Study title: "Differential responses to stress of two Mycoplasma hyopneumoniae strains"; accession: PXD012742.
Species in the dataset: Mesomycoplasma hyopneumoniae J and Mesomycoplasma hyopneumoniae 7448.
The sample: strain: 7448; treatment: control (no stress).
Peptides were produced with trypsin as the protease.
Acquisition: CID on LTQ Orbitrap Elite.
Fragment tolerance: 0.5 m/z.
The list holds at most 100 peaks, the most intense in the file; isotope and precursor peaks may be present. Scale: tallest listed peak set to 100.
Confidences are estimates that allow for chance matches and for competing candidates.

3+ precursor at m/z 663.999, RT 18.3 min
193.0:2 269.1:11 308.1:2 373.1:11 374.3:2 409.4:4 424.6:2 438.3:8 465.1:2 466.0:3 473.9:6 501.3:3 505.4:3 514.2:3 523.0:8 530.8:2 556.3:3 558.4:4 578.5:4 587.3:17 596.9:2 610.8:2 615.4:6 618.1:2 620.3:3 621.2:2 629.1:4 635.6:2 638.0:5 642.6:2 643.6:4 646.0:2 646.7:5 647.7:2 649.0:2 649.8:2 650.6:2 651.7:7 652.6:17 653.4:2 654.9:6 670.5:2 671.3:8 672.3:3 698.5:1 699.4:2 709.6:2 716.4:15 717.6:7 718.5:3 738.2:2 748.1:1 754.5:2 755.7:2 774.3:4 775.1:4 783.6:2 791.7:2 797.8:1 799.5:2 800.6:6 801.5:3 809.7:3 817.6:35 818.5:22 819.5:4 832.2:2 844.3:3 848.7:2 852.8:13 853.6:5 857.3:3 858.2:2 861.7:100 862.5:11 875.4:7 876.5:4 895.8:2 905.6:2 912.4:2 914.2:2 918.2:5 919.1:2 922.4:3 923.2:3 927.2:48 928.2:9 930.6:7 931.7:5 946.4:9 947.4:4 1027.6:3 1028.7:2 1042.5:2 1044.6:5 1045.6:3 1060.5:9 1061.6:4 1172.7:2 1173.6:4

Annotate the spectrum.
373.1 (y(3)) | 501.3 (y(4)) | 615.4 (y(5)) | 716.4 (y(6)) | 817.6 (y(7)) | 930.6 (y(8)) | 1044.6 (y(9)) | 523.0 (y(9)++) | 558.4 (y(10)++) | 1172.7 (y(11)) | 861.7 (y(16)++) | 927.2 (y(17)++) | 269.1 (b(2)) | 556.3 (b(5)) | 671.3 (b(6)) | 875.4 (b(8)) | 946.4 (b(9)) | 1060.5 (b(10)) | 1173.6 (b(11)) | 799.5 (y(7)-H2O) | 852.8 (y(16)-H2O++ or y(16)-NH3++) | 374.3 (y(3) isotope) | 672.3 (b(6) isotope) | 818.5 (y(7) isotope) | 876.5 (b(8) isotope) | 931.7 (y(8) isotope) | 947.4 (b(9) isotope) | 1045.6 (y(9) isotope) | 1061.6 (b(10) isotope)

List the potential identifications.
HMSSLDFGANLTTNKPEK (confident, 99%)

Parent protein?
Large ribosomal subunit protein uL2 (rplB, Q4AAE3, Mesomycoplasma hyopneumoniae), residues 15 to 32.

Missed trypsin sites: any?
Count: 0.

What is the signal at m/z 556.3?
The peak at m/z 556.3 belongs to b(5), i.e. the first 5 residues (HMSSL), charge 1+.

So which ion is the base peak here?
m/z 861.7: y(16)++, the last 16 residues (SSLDFGANLTTNKPEK), charge 2+.